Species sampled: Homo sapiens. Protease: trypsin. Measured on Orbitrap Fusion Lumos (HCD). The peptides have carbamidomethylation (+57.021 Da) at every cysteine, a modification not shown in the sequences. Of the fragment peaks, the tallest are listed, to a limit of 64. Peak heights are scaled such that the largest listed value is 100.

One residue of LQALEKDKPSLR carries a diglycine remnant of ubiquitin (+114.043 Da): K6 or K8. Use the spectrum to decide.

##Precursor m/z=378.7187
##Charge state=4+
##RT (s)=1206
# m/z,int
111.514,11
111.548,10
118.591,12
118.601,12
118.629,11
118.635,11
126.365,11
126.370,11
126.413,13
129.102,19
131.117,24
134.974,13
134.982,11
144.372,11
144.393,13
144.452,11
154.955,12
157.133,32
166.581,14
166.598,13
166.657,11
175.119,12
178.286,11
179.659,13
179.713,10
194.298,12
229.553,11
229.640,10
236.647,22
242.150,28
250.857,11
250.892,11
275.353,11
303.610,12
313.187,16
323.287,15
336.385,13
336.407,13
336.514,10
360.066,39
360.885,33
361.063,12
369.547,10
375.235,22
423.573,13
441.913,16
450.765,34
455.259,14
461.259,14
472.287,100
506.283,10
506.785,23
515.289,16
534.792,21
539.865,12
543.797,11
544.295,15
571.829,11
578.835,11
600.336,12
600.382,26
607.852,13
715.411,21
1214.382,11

LQALEK[GG]DKPSLR, with K6 as the site. The site that agrees with y5 at 600.382 and y6 at 715.411 is K6 and not K8.

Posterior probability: 98%
Annotation: 175.119 = y1; 375.235 = y3; 472.287 = y4; 236.647 = y4++; 600.382 = y5; 715.411 = y6; 543.797 = y8++; 600.336 = y9++; 242.150 = b2; 313.187 = b3; 455.259 = y4-NH3; 534.792 = y8-H2O++